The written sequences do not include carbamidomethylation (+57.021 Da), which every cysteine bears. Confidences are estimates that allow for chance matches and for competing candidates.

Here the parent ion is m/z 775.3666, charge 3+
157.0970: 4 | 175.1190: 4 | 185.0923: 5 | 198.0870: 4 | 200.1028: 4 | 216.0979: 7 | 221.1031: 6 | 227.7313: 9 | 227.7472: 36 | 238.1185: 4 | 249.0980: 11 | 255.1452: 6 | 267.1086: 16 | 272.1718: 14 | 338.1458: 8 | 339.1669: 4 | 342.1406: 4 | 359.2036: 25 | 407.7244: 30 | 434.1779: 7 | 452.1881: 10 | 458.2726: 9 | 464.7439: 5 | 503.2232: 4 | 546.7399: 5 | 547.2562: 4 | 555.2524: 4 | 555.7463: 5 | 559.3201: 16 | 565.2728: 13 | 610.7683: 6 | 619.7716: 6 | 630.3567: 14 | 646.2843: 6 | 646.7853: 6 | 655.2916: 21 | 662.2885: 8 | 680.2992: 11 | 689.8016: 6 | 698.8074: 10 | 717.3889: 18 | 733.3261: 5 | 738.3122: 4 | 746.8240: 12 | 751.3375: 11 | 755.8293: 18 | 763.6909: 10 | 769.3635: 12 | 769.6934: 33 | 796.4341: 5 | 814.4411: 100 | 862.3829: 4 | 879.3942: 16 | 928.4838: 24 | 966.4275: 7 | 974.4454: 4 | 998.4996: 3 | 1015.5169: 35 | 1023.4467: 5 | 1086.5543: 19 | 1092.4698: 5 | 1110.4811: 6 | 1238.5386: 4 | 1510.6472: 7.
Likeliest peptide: EHANIDAQSGSQASNPSATVSPR (99%)
Molecular formula: C93H150N32O38
Theoretical neutral mass: 2323.0789 Da
Explained intensity: 88%
Bond coverage: 21 of 22
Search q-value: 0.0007
Observed mass: 2323.078 Da
Order not shown by the fragments: E1-H2
Fragment ions: 814.4411 -> y8 | 1015.5169 -> y10 | 769.6934 -> prec-NH3 3+ | 407.7244 -> y8 2+ | 359.2036 -> y3 | 928.4838 -> y9 | 655.2916 -> b13 2+ | 1086.5543 -> y11 | 717.3889 -> y7 | 755.8293 -> b15 2+ | 879.3942 -> b8 | 559.3201 -> y5 | 267.1086 -> b2 | 272.1718 -> y2 | 630.3567 -> y6 | 565.2728 -> b5 | 746.8240 -> b15-H2O 2+ | 769.3635 -> prec-H2O 3+ | 680.2992 -> b6 | 751.3375 -> b7 | 249.0980 -> b2-H2O | 452.1881 -> b4 | 698.8074 -> b14 2+ | 458.2726 -> y4 | 338.1458 -> b3 | 662.2885 -> b6-H2O | 434.1779 -> b4-H2O | 966.4275 -> b9 | 216.0979 -> internal-QS | 1510.6472 -> b15 | 255.1452 -> y2-NH3 | 1110.4811 -> b11 | 646.7853 -> b13-H2O 2+ isotope | 619.7716 -> b12 2+ | 689.8016 -> b14-H2O 2+ | 646.2843 -> b13-H2O 2+ | 610.7683 -> b12-H2O 2+ | 1023.4467 -> b10 | 555.7463 -> b11 2+ | 733.3261 -> b7-H2O | 546.7399 -> b11-H2O 2+ | 1092.4698 -> b11-H2O | 464.7439 -> y9 2+ | 185.0923 -> internal-PS | 796.4341 -> y8-H2O | 198.0870 -> internal-QS-H2O | 157.0970 -> internal-PS-CO | 175.1190 -> y1 | 503.2232 -> b10-H2O 2+ | 1238.5386 -> b12 | 974.4454 -> b20-H2O 2+ | 200.1028 -> internal-AQ

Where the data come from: The proteins had been digested by trypsin. The experiment used HCD for fragmentation.